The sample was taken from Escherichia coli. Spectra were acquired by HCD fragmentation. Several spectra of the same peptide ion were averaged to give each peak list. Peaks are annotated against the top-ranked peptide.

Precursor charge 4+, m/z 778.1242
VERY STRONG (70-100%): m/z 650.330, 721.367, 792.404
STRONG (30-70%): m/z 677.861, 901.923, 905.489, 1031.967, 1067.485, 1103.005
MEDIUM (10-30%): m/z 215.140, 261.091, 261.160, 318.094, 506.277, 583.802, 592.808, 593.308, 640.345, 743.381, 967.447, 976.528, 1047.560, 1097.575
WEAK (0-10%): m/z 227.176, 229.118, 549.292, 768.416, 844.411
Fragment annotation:
215.140,internal TL
229.118,internal ID
261.091,internal ME
318.094,internal SDD
506.277,y4
549.292,b9^2+
583.802,b10-H2O^2+
592.808,b10^2+
593.308,y5
640.345,b11-H2O^2+
650.330,y6
677.861,b12^2+
721.367,y7
743.381,b13^2+
768.416,b6
792.404,y8
844.411,b15^2+
901.923,b16^2+
905.489,y9
967.447,b17^2+
976.528,y10
1031.967,b18^2+
1047.560,y11
1067.485,b19^2+
1097.575,b9
1103.005,b20^2+
Candidate sequences:
1. TRYPHIDTLSLGMSDDMEAAIAAGSTMVR (confidence 0.99)
Molecular formula: C130H213N37O45S3; Backbone bonds with an ion: 16 of 28; From protein: Pyridoxal phosphate homeostasis protein (yggS, P67080); Residues: 192-220; Species: Escherichia coli; Stretches of unproven order: T1-I6, D7-L9, L11-G12, S14-D15, T26-R29